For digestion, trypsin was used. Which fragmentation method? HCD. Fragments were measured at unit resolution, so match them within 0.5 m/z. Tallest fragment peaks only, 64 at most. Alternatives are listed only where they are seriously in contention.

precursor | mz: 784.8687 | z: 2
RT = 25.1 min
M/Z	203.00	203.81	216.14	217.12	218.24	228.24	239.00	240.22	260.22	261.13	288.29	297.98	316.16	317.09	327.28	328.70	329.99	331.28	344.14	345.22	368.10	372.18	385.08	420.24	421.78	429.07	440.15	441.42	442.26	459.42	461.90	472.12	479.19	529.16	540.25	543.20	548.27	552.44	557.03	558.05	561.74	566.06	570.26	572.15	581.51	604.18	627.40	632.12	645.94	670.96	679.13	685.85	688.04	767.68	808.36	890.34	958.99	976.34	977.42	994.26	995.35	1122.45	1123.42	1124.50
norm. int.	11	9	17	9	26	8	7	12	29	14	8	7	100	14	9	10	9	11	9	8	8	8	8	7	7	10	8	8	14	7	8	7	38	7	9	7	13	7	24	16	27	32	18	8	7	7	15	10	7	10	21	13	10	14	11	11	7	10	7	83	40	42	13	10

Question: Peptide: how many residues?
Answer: Length: 14 residues.

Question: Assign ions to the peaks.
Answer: 203.00 b2, 218.24 y2, 288.29 a3, 297.98 b3-H2O, 316.16 b3, 429.07 b4-H2O, 479.19 y4, 548.27 y5-H2O, 561.74 y10 2+, 566.06 y5, 604.18 a6, 627.40 y11 2+, 632.12 b6, 679.13 y6, 808.36 y7, 890.34 b8, 976.34 y9-H2O, 994.26 y9, 995.35 y9 M+1, 1122.45 y10, 1123.42 y10 M+1

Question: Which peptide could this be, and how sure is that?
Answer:
#1 SDIMKGEEISC(+57.02)TAK (0.99)

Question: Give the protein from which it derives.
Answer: tRNA-specific 2-thiouridylase MnmA (mnmA, O35020), residues 294 to 307.

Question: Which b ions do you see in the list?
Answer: b2, b3, b6 and b8.

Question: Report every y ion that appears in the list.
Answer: y2, y4, y5, y6, y7, y9, y10 and y11.